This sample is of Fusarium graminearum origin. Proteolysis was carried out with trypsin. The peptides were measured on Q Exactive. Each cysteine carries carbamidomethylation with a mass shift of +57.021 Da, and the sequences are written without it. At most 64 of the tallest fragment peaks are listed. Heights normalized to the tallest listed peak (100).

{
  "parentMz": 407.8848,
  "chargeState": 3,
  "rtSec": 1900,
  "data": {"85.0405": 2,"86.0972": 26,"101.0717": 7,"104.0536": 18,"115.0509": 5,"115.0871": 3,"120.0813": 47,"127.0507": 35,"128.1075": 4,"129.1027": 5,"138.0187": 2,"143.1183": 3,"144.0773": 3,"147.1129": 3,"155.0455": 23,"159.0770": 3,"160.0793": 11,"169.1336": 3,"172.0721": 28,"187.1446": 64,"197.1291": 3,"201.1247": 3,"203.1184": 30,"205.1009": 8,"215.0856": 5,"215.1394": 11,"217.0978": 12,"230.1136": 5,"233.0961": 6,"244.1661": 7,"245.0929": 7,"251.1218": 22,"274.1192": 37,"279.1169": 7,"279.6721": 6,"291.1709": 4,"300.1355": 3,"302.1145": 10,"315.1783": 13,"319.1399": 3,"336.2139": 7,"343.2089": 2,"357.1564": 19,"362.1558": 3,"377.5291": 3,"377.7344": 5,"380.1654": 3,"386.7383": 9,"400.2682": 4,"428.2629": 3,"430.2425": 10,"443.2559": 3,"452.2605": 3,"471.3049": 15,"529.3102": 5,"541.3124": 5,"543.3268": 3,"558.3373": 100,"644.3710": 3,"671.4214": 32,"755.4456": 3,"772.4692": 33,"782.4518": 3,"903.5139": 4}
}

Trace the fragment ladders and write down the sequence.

The 3+ precursor at m/z 407.8848 corresponds to a neutral mass of 1220.633 Da.

y ions read from the C-terminal end; the starting point is water plus a proton (19.018):
y1 147.1129: +128.0951 = K
y2 244.1661: +97.0532 = P
y3 400.2682: +156.1021 = R
y4 471.3049: +71.0367 = A
y5 558.3373: +87.0324 = S
y6 671.4214: +113.0841 = L/I
y7 772.4692: +101.0478 = T
y8 903.5139: +131.0447 = M
MH+ - last y ion: 318.13 = a stretch that the mass alone does not identify

b series read N-terminus first; origin at a proton (1.007):
b2 172.0721: +171.0648 = a gap that fits G + N (order open)
b3 319.1399: +147.0678 = F

Partial sequence: <gap 171.0648>FMTLSARPK. Read L as L or I.

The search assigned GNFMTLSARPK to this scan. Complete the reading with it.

171.0648 Da is GN, whose residues add up to 171.064.
Total: 1220.634 Da calculated, 1220.633 Da from the precursor.

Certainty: 0.99
Fragment ions:
Imm-L/I: 86.0972
Imm-M: 104.0536
Imm-F: 120.0813
y1-H2O: 129.1027
a2: 144.0773
y1: 147.1129
b2-NH3: 155.0455
SA internal: 159.0770
b2: 172.0721
TL-CO internal: 187.1446
TL-H2O internal: 197.1291
LS internal: 201.1247
MT-CO internal: 205.1009
MT-H2O internal: 215.0856
TL internal: 215.1394
MT internal: 233.0961
y2: 244.1661
FM-CO internal: 251.1218
FM internal: 279.1169
y5++: 279.6721
b3-NH3: 302.1145
SAR internal: 315.1783
b3: 319.1399
y6++: 336.2139
FMT-H2O internal: 362.1558
y7-H2O++: 377.7344
FMT internal: 380.1654
y7++: 386.7383
y3: 400.2682
LSAR internal: 428.2629
y8-H2O++: 443.2559
y8++: 452.2605
y4: 471.3049
y5-NH3: 541.3124
y5: 558.3373
y6: 671.4214
y7-NH3: 755.4456
y7: 772.4692
y8: 903.5139